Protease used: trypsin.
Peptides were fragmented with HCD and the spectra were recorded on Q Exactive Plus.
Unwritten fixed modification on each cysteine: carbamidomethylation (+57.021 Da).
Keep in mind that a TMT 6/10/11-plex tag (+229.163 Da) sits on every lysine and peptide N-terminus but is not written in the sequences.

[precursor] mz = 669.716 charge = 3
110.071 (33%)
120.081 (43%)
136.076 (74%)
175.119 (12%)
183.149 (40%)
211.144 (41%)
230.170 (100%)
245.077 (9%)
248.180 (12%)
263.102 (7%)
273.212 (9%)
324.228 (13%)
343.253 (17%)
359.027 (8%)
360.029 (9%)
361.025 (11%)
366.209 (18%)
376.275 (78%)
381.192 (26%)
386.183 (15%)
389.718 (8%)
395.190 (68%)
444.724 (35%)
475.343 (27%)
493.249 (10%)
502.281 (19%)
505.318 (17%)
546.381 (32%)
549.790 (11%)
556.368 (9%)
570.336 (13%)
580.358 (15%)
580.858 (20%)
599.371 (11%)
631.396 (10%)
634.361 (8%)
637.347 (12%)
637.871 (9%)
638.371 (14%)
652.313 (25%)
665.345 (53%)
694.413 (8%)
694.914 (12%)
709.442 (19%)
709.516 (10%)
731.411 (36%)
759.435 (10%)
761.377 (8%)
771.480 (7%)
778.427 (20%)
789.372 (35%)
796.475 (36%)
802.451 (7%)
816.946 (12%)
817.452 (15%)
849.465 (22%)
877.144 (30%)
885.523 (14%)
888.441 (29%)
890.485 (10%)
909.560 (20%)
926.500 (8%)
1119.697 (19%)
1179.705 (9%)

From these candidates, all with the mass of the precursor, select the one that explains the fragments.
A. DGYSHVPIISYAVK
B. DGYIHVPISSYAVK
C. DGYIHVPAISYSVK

The peptide is DGYSHVPIISYAVK (A). For the b and y ions, the match counts are 14 for A, 5 for B and 2 for C.

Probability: 99%
Fragment assignments: 230.170 = tag ion, 376.275 = y1, 136.076 = imm. Y, 395.190 = b5^2, 211.144 = int. PI, 183.149 = int. PI-CO, 796.475 = y5, 789.372 = b5, 444.724 = b6^2, 110.071 = imm. H, 546.381 = y3, 888.441 = b6, 475.343 = y2, 652.313 = b4, 909.560 = y6, 1119.697 = y8, 709.442 = y4, 386.183 = b5-H2O^2, 324.228 = int. PII, 549.790 = b8^2, 493.249 = b7^2, 761.377 = a5